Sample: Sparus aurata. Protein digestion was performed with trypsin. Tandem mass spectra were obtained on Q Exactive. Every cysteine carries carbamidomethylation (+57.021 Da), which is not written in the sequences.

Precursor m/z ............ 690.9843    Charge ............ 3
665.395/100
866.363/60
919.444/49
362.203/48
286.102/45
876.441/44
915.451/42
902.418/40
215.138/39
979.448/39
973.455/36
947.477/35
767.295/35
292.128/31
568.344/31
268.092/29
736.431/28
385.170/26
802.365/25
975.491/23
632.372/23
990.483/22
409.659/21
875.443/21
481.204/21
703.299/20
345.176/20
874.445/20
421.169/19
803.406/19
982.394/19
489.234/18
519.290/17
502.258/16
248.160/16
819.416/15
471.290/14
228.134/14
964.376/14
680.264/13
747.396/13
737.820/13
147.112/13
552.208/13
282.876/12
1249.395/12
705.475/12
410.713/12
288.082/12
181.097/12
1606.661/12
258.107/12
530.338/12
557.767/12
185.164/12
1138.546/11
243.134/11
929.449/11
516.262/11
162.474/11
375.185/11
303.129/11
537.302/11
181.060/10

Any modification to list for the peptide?
Yes. Modification(s): citrullination on R16.

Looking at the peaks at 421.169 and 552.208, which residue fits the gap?
That is a gap of 131.039, so it matches methionine (M) (residue mass 131.040).

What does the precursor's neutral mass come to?
The expression (m/z − 1.00728) × 3 evaluates to 2069.931 Da.

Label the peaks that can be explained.
147.112: y1
248.160: y2
362.203: y3
519.290: y4
632.372: y5
747.396: y6
919.444: y8
990.483: y9
292.128: b2
421.169: b3
552.208: b4
680.264: b5
767.295: b6
982.394: b9
345.176: y3-NH3
502.258: y4-NH3
902.418: y8-NH3
973.455: y9-NH3
964.376: b9-H2O
228.134: int AGV
288.082: int GDD
303.129: int QSS

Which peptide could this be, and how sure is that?
YQEMQSSAGVAGDDLR[Deamidated]NTK - 0.90

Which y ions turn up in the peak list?
y1, y2, y3, y4, y5, y6, y8 and y9.